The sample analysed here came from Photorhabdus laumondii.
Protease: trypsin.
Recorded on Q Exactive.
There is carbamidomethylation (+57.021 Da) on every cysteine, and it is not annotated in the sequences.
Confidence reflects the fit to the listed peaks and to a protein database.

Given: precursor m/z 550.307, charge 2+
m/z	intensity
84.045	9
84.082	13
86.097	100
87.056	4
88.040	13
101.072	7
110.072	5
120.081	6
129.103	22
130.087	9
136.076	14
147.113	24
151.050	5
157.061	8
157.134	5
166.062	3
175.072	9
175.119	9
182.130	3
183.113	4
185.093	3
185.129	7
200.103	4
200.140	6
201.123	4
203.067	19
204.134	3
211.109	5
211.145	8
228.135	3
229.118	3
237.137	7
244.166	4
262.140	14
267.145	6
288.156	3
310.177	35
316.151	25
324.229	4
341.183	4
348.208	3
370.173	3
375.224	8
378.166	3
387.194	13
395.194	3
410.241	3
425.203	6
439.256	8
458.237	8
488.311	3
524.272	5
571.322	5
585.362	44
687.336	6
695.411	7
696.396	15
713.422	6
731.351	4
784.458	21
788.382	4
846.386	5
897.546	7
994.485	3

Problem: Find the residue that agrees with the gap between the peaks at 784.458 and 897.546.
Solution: The gap comes to 113.088. The residue that fits is leucine or isoleucine (L/I), residue mass 113.084.

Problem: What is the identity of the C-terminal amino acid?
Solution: K, lysine.

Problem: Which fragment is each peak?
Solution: 147.113 y1+ +K; 262.140 y2+ +D; 375.224 y3+ +I; 488.311 y4+ +L; 585.362 y5+ +P; 713.422 y6+ +Q; 784.458 y7+ +A; 897.546 y8+ +L; 203.067 b2+ +SD; 316.151 b3+ +L; 129.103 y1-H2O+; 130.087 y1-NH3+; 695.411 y6-H2O+; 696.396 y6-NH3+; 348.208 y6-H2O++; 175.072 a2+; 288.156 a3+; 157.134 internal LA-CO; 185.129 internal LA; 200.103 internal AQ; 201.123 internal DL-CO; 211.145 internal PL; 229.118 internal DL; 324.229 internal PLI; 410.241 internal LAQP; 439.256 internal PLID; 84.045 imm(Q-NH3); 84.082 imm(K-NH3); 86.097 imm(L/I); 88.040 imm(D); 101.072 imm(Q)

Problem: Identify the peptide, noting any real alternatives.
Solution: SDLAQPLIDK
Estimated probability: 0.99